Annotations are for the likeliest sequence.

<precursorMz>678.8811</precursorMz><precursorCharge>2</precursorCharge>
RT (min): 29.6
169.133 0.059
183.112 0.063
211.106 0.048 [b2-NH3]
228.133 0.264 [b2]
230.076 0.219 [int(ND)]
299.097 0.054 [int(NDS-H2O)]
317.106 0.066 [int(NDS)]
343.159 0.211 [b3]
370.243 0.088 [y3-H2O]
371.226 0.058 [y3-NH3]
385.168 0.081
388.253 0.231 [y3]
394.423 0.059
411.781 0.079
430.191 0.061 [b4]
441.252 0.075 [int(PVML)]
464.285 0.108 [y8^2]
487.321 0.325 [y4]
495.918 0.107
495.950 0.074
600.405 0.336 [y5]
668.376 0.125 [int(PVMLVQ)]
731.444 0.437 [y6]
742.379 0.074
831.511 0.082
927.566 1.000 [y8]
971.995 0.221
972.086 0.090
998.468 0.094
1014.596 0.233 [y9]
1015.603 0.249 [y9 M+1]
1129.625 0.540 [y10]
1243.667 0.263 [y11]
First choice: INDSPVMLVQIK
ID confidence: confident, 99%
Elemental formula: C60H105N15O18S; Share of listed intensity explained: 82%; From protein: Beta adaptin (SS50377_16525, V6LGQ5)

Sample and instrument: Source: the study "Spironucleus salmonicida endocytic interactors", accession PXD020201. Sampled organism(s): Spironucleus salmonicida. The study looks at the endocytic system of Giardia lamblia and related metamonads, including clathrin heavy chain (CHC) and light chain across lineages. For Spironucleus salmonicida, HA-tagged CHC interactors were identified by native (non-cross-linked) co-immunoprecipitation, with co-IPs from non-transgenic wild-type parasites as controls. Recorded for this sample: extract: native anti-HA co-immunoprecipitation eluate. The protein sample was treated with trypsin for digestion. Measurements were performed with Orbitrap Fusion Lumos as the instrument.